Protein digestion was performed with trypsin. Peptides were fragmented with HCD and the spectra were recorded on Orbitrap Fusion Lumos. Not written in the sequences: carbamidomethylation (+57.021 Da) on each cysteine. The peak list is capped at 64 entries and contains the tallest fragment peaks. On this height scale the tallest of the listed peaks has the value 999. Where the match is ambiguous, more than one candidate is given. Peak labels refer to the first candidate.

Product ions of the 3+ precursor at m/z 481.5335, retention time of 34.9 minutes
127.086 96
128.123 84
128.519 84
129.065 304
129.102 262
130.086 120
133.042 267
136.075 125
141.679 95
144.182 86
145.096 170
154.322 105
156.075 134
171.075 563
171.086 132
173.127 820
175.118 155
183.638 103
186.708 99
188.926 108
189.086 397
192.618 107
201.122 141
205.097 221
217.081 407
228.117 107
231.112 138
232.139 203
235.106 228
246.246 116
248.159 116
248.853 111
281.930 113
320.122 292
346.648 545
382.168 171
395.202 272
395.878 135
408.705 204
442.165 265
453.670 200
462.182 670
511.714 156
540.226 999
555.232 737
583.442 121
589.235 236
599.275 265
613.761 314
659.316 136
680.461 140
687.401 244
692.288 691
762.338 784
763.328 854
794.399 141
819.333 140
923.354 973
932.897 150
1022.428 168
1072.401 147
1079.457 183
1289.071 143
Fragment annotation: 175.118 = y1+, 232.139 = y2+, 395.202 = y3+, 555.232 = y4+, 692.288 = y5+, 346.648 = y5++, 763.328 = y6+, 382.168 = y6++, 923.354 = y7+, 462.182 = y7++, 1022.428 = y8+, 511.714 = y8++, 1079.457 = y9+, 540.226 = y9++, 613.761 = y10++, 217.081 = b2+, 453.670 = y7-NH3++, 189.086 = a2+, 205.097 = internal FG, 320.122 = internal DFG, 133.042 = imm(C(cam)), 136.075 = imm(Y)
Peptide candidates: {"TDFGVCAHCYGR": "99%"}
PTMs: only the fixed ones
Molecular formula: C60H87N19O19S2
Calculated monoisotopic mass: 1441.5867 Da
Precursor mass error: -5.6 ppm
Specificity: one end was not made by the enzyme